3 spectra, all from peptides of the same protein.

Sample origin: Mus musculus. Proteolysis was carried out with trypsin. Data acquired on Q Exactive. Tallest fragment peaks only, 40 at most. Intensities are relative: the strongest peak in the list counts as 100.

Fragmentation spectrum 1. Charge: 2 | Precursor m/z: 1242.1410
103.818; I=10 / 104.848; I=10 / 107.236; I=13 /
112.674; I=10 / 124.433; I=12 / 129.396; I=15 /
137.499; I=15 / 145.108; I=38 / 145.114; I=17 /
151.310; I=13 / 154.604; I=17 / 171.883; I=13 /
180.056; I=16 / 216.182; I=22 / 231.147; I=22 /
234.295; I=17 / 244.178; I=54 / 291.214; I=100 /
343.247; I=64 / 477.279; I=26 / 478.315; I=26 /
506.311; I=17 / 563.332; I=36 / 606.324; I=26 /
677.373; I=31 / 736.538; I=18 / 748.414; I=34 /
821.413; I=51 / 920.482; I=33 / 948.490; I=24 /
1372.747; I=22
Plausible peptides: {"[iTRAQ4plex]-VVYGGGAAEISC[Carbamidomethyl]ALAVSQEADK[iTRAQ4plex]": 0.99}
Assigned peaks: 291.21 y1 | 477.28 y3 | 606.32 y4 | 821.41 y6 | 920.48 y7 | 244.18 b1 | 343.25 b2 | 506.31 b3 | 563.33 b4 | 677.37 b6 | 748.41 b7 | 948.49 b9 | 216.18 a1 | 478.32 a3 | 145.11 cleaved tag

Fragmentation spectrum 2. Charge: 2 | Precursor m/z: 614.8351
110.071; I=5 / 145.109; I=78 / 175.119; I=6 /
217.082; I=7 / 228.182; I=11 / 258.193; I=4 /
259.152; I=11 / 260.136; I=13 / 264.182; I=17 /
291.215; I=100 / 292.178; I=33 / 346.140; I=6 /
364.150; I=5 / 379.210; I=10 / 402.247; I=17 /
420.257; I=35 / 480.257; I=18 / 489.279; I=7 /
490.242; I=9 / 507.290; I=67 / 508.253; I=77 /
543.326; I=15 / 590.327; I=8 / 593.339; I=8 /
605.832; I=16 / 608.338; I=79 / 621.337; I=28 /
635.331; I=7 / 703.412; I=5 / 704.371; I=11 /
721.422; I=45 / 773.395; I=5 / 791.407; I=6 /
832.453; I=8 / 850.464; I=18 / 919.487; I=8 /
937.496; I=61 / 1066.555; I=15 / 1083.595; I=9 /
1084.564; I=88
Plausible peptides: {"[iTRAQ4plex]-FSELTSEK[iTRAQ4plex]": 0.99}
Assigned peaks: 291.22 y1 | 420.26 y2 | 507.29 y3 | 608.34 y4 | 721.42 y5 | 850.46 y6 | 937.50 y7 | 292.18 b1 | 379.21 b2 | 508.25 b3 | 621.34 b4 | 402.25 y2-H2O | 489.28 y3-H2O | 590.33 y4-H2O | 703.41 y5-H2O | 832.45 y6-H2O | 919.49 y7-H2O | 490.24 b3-H2O | 704.37 b5-H2O | 791.41 b6-H2O | 264.18 a1 | 480.26 a3 | 593.34 a4 | 605.83 precursor-H2O(2+) | 217.08 SE internal | 145.11 cleaved tag

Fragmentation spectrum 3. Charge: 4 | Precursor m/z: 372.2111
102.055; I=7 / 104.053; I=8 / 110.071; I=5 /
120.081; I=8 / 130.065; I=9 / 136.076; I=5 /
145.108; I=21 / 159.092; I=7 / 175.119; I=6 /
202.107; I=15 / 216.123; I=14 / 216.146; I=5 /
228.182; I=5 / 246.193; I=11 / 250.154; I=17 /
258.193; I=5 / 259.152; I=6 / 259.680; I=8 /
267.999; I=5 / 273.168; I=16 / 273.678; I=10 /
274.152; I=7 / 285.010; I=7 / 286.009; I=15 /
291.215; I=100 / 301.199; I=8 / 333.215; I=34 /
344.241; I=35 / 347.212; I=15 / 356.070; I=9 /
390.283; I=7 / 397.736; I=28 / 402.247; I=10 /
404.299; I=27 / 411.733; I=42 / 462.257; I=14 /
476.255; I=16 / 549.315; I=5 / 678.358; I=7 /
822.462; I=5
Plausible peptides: {"[iTRAQ4plex]-EK[iTRAQ4plex]FEEMIK[iTRAQ4plex]": 0.90}
Assigned peaks: 291.22 y1 | 404.30 y2 | 274.15 b1 | 273.68 b2(2+) | 347.21 b3(2+) | 822.46 b4 | 411.73 b4(2+) | 476.26 b5(2+) | 549.32 K[iTRAQ4plex]FE internal | 678.36 K[iTRAQ4plex]FEE internal | 102.06 imm E | 104.05 imm M | 120.08 imm F | 145.11 cleaved tag

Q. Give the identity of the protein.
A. T-complex protein 1 subunit epsilon (Cct5, P80316).

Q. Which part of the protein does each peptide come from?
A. EKFEEMIK (283-290), FSELTSEK (345-352), VVYGGGAAEISCALAVSQEADK (418-439).

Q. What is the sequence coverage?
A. 7% of the sequence (38 out of 541 residues).